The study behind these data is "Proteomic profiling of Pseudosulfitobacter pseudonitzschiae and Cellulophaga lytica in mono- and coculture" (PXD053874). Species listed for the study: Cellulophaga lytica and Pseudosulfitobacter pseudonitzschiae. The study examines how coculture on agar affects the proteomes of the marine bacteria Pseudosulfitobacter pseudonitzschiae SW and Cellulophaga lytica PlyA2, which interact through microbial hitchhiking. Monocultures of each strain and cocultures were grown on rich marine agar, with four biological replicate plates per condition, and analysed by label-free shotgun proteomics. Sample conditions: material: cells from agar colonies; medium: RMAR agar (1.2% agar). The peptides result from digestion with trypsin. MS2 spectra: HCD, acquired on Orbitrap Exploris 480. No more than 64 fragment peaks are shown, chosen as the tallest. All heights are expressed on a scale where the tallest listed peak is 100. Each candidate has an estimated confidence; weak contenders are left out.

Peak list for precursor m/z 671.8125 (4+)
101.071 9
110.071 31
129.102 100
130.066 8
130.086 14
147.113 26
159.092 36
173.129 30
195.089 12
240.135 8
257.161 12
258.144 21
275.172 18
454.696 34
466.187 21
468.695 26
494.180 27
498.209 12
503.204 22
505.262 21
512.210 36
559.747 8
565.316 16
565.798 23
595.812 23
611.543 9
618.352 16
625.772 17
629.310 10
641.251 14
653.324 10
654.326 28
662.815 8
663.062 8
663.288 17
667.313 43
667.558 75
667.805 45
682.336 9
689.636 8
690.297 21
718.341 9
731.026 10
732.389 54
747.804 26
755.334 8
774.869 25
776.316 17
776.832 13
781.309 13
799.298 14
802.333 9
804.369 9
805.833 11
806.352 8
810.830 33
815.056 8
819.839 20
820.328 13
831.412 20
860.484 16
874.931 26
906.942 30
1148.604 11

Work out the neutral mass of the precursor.
M = (m/z − 1.00728) × 4 = 2683.221 Da.

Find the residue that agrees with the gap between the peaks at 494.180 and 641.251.
They sit 147.071 apart, and that matches phenylalanine (F) (residue mass 147.068).

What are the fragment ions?
immonium Q 101.071; immonium H 110.071; y1-H2O 129.102; y1-NH3 130.086; y1 147.113; immonium W 159.092; int(GH) 195.089; y2-H2O 257.161; y2-NH3 258.144; y2 275.172; a5 466.187; b9 2+ 468.695; b5 494.180; b10-H2O 2+ 503.204; y4 505.262; b10 2+ 512.210; b11-H2O 2+ 559.747; y10 2+ 595.812; y5 618.352; b12 2+ 625.772; y16 3+ 629.310; b6 641.251; y11 2+ 653.324; prec-H2O 4+ 667.313; prec-NH3 4+ 667.558; prec-NH3 4+ isotope 667.805; b19 3+ 689.636; b13 2+ 690.297; y19 3+ 731.026; y6 732.389; b14 2+ 747.804; y13 2+ 774.869; b15 2+ 776.316; b8-H2O 781.309; b16-H2O 2+ 810.830; b16 2+ 819.839; y14 2+ 831.412; y7 860.484; y15 2+ 874.931

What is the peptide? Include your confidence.
1. [Gln->pyro-Glu]-QMGGHFGTHSLNEDGSWKNLTEQK, 0.99